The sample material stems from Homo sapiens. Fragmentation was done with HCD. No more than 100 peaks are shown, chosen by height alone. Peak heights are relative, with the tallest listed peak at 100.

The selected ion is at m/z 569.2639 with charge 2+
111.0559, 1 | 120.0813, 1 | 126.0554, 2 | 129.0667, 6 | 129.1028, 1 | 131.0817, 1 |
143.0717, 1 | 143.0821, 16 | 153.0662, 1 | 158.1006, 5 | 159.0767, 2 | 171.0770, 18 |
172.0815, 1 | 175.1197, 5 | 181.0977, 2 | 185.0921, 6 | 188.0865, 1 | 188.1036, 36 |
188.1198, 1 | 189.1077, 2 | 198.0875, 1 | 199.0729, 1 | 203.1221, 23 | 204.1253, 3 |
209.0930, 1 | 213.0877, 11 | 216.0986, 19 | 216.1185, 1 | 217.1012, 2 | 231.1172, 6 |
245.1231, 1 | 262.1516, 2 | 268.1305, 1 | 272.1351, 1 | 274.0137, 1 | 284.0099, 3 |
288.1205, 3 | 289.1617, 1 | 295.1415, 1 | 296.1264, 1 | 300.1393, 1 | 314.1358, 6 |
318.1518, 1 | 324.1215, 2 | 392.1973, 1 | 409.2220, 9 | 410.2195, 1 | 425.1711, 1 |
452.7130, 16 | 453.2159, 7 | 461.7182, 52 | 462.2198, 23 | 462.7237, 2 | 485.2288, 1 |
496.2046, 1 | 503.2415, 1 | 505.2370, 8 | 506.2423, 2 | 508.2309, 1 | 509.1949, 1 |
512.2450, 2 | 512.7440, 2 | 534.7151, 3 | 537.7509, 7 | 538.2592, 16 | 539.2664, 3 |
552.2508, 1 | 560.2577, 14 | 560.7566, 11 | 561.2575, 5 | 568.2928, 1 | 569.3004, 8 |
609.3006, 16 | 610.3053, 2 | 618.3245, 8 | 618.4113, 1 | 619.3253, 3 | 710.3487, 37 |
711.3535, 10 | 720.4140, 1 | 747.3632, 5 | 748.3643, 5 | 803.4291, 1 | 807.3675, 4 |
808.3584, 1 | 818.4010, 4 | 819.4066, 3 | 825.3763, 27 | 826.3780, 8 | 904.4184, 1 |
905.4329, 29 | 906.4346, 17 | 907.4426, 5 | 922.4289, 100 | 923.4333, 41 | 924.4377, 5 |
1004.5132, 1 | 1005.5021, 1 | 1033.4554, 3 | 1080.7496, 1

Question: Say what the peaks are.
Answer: y8 = 922.4289 | y8(2+) = 461.7182 | y8+i = 923.4333 | y6 = 710.3487 | a2 = 188.1036 | y7 = 825.3763 | y8(2+)+i = 462.2198 | b2 = 216.0986 | y8-H2O(2+) = 452.7130 | y4 = 538.2592 | y5 = 609.3006 | precursor-H2O(2+) = 560.2577 | int PD = 213.0877 | precursor-H2O(2+)+i = 560.7566 | y6+i = 711.3535 | y3 = 409.2220 | y7+i = 826.3780 | y8-H2O(2+)+i = 453.2159 | int TPD = 314.1358 | int PD-CO = 185.0921 | y1 = 175.1197 | y8+2i = 924.4377 | precursor-H2O(2+)+2i = 561.2575 | y7-H2O = 807.3675 | y4+i = 539.2664 | int DTA = 288.1205 | y9(2+)+i = 512.7440 | a2+i = 189.1077 | y8(2+)+2i = 462.7237 | y5+i = 610.3053 | y2 = 262.1516 | b2+i = 217.1012 | y9(2+) = 512.2450 | y8-H2O = 904.4184 | F immonium = 120.0813 | b3-H2O = 295.1415 | y9-H2O(2+) = 503.2415 | y2-NH3 = 245.1231 | b2-H2O = 198.0875 | b3-NH3 = 296.1264 | y3-NH3 = 392.1973 | b2-NH3 = 199.0729

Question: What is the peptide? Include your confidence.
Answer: NTPDTAEFSR
Certainty: almost certain, 99%

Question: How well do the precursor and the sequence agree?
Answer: The calculated value is m/z 569.2622, and the resulting error is +3.0 ppm.

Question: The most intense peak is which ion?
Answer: m/z 922.4289: y8, the last 8 residues (PDTAEFSR), charge 1+.